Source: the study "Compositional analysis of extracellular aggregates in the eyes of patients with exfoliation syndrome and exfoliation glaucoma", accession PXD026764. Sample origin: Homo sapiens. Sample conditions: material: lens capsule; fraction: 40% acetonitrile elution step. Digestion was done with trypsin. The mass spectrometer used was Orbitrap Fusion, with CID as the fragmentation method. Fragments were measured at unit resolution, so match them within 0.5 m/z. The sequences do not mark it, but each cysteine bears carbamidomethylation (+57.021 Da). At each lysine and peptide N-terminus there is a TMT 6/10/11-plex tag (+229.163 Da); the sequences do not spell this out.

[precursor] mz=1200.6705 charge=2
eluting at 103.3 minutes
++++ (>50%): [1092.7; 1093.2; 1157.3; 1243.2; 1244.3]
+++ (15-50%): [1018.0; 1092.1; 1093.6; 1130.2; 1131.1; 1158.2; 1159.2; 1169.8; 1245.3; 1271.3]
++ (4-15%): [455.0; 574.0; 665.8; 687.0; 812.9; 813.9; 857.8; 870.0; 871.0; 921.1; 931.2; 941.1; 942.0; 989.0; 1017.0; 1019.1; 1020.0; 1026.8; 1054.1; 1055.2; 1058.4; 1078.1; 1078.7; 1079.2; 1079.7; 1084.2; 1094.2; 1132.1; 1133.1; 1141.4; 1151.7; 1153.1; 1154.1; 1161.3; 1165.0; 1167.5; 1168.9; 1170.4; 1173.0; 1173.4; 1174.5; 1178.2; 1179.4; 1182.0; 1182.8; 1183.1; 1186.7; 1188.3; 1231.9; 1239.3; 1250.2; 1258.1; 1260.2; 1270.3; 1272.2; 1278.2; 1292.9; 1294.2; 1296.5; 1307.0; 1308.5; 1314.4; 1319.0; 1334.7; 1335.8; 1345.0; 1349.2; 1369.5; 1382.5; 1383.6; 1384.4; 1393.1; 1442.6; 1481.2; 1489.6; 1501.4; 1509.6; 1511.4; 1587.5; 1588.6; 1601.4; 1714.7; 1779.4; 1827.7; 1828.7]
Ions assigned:
  574.0 y3+ +KPT
  687.0 y4+ +I
  931.2 y6+ +ML
  1157.3 y8+ +PE
  1270.3 y9+ +L
  1383.6 y10+ +L
  1587.5 y12+ +GF
  665.8 b4+
  812.9 b5+ +F
  870.0 b6+ +G
  1017.0 b7+ +F
  1130.2 b8+ +L
  1243.2 b9+ +L
  1092.7 b15++
  989.0 a7+
  813.9 b5+ iso1
  871.0 b6+ iso1
  1158.2 y8+ iso1
  1244.3 b9+ iso1
  1384.4 y10+ iso1
Top hit: DTGYFGFLLPEMLIKPT [fairly high, 95%]
Molecular formula: C109[13C]8H180N20[15N]2O29S; Error: +2.0 ppm; Backbone bonds with an ion: 10 of 16; Neutral mass: 2399.326 Da; Termini: one end was not made by the enzyme; Order not fixed by the main ion series: D1-Y4, P10-E11, M12-L13, P16-T17